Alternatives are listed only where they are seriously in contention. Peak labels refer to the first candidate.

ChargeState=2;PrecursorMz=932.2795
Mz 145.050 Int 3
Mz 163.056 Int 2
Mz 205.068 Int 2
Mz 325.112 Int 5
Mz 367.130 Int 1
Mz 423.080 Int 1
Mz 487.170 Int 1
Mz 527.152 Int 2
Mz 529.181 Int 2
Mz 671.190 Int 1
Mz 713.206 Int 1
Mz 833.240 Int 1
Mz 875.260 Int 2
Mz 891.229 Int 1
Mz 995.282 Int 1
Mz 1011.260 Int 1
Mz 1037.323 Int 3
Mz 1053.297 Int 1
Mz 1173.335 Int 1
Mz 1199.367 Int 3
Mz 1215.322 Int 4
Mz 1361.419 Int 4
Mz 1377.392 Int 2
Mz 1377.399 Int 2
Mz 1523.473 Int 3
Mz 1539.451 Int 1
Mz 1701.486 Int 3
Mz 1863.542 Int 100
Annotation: -
Possible identities: unknown
Measured neutral mass: 1862.544 Da

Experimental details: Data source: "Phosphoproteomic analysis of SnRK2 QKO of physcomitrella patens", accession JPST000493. Conditions of this sample: organism: Physcomitrella patens. Proteins were cut into peptides with trypsin. Spectra were acquired on TripleTOF 5600.